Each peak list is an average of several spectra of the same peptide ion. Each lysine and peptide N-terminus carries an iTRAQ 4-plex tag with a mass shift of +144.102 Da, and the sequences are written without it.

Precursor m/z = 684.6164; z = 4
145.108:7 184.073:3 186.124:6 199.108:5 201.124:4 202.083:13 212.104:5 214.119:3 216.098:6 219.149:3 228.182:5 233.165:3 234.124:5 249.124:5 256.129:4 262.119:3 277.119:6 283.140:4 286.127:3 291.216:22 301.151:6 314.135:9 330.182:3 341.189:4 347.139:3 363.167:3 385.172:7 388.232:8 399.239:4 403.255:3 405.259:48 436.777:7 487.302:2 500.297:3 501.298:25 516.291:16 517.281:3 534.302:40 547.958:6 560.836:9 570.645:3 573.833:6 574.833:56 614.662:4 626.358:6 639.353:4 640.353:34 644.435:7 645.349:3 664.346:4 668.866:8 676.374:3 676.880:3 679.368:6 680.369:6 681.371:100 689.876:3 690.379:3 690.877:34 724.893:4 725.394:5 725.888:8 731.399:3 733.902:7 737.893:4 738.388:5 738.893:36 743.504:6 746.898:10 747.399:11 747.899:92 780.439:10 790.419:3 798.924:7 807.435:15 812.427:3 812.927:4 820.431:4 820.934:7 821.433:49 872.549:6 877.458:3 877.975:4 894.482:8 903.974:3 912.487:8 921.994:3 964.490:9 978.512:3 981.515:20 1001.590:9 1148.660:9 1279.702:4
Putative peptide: NLKVEEFMTNFISNVFENK [99%]
PTMs: only the fixed ones | Formula: C116[13C]9H195N28[15N]3O35S | Theoretical neutral mass: 2734.4366 Da | Intensity explained: 77%
Ion assignments: [(145.108, "whole tag"), (184.073, "internal SN-H2O"), (186.124, "internal NV-CO"), (201.124, "internal IS"), (202.083, "internal SN"), (214.119, "internal NV"), (216.098, "internal TN"), (234.124, "internal NF-CO"), (249.124, "internal EF-CO"), (262.119, "internal NF"), (277.119, "internal EF"), (283.140, "internal SNV-H2O"), (291.216, "y1"), (301.151, "internal SNV"), (341.189, "y4²⁺"), (347.139, "internal MTN"), (363.167, "internal TNF"), (388.232, "y2-NH3"), (405.259, "y2"), (436.777, "b5²⁺"), (501.298, "b6²⁺"), (516.291, "y3-H2O"), (517.281, "y3-NH3"), (534.302, "y3"), (574.833, "b7²⁺"), (640.353, "b8²⁺"), (644.435, "b3"), (664.346, "y4-NH3"), (681.371, "y4"), (690.877, "b9²⁺"), (738.893, "b10-H2O²⁺"), (743.504, "b4"), (747.899, "b10²⁺"), (780.439, "y5"), (812.427, "b11-H2O²⁺"), (812.927, "b11-NH3²⁺"), (821.433, "b11²⁺"), (872.549, "b5"), (877.458, "y6-NH3"), (877.975, "b12²⁺"), (894.482, "y6"), (912.487, "b13-H2O²⁺"), (964.490, "y7-NH3"), (978.512, "b14²⁺"), (981.515, "y7"), (1001.590, "b6"), (1148.660, "b7"), (1279.702, "b8")]

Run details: The biological source of the sample is Plasmodium falciparum. The spectra were recorded with HCD fragmentation.